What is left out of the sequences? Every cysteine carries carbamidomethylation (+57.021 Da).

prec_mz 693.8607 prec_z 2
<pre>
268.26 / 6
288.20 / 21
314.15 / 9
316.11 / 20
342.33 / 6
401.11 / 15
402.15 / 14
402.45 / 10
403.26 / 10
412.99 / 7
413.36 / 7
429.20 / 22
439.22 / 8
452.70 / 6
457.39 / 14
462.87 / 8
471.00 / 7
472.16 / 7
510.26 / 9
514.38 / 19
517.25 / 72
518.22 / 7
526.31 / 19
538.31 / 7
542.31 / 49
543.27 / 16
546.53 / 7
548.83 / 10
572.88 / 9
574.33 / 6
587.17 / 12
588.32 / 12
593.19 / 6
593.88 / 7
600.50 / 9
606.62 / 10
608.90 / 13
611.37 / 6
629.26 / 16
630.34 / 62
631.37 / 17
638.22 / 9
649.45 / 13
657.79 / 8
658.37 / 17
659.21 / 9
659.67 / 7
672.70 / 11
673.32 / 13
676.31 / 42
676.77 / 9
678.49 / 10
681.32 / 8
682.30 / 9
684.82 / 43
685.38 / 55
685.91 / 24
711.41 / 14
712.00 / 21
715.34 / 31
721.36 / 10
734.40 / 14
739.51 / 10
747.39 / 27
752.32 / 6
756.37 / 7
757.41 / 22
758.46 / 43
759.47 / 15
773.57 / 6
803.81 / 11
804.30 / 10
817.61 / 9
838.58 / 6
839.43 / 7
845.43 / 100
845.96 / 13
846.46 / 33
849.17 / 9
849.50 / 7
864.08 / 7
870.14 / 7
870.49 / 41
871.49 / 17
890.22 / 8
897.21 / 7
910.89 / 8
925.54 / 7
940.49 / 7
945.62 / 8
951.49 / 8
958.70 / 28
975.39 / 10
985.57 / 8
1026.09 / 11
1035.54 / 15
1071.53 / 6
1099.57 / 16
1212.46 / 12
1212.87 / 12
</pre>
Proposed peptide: AEDLLSQLDNIR
Assignment confidence: 0.99
Modified residues: none | Elemental formula: C58H99N17O22 | Calculated mass: 1385.7151 Da | Precursor mass error: -5.9 ppm | Source protein: Uncharacterized protein (AB1Y20_021812, A0AB34JMK4) | Order not fixed by the main ion series: I11-R12
Matched peaks: 288.20 -> y2, 316.11 -> b3, 429.20 -> b4, 514.38 -> a5, 517.25 -> y4, 518.22 -> y4 isotope, 542.31 -> b5, 543.27 -> b5 isotope, 593.88 -> y10²⁺, 611.37 -> b6-H2O, 629.26 -> b6, 630.34 -> y5, 631.37 -> y5 isotope, 658.37 -> y11²⁺, 684.82 -> precursor-H2O²⁺, 757.41 -> b7, 758.46 -> y6, 759.47 -> y6 isotope, 845.43 -> y7, 870.49 -> b8, 871.49 -> b8 isotope, 940.49 -> y8-H2O, 985.57 -> b9, 1099.57 -> b10

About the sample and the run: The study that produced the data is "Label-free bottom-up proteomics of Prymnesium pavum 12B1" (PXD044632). Origin (species): Prymnesium parvum. Sample details: strain: 12B1; material: lyophilized cell pellet; extract: tryptic peptides (urea/SDS lysate). The proteins had been digested by trypsin. Spectra from Orbitrap Fusion, fragmentation method CID. Low-resolution MS/MS; allow 0.5 m/z on fragment masses.